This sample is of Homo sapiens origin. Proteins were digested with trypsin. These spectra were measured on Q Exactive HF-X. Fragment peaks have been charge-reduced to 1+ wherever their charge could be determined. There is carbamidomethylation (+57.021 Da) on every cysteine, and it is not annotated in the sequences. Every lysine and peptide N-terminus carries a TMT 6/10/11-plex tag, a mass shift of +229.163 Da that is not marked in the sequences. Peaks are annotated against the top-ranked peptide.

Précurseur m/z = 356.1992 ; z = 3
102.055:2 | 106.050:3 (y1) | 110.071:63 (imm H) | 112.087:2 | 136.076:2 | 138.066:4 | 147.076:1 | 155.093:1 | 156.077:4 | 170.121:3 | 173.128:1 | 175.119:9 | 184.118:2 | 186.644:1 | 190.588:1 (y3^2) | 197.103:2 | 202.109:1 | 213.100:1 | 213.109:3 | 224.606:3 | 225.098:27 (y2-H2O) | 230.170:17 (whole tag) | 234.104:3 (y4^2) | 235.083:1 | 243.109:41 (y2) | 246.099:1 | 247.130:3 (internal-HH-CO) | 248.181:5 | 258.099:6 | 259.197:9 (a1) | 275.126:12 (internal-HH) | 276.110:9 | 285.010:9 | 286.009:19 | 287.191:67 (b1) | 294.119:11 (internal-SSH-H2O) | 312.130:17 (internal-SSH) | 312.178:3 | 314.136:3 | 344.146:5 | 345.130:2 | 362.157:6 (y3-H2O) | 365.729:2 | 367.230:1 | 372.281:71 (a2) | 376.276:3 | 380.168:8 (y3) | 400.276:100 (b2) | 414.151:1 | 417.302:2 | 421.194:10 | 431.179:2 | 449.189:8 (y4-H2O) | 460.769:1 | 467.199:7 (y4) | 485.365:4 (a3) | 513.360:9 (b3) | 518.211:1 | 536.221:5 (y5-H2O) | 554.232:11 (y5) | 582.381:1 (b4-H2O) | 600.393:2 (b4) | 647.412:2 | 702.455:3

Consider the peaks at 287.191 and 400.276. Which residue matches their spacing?
Observed 113.085, residue mass 113.084, matched to leucine or isoleucine (L/I).

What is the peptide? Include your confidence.
GLISSHHS
Reliability: confident

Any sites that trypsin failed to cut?
Zero.

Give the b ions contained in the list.
b1, b2, b3 and b4.

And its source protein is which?
Exocyst complex component 6B (EXOC6B, Q9Y2D4), residues 804 to 811.

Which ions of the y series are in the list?
y1, y2, y3, y4 and y5.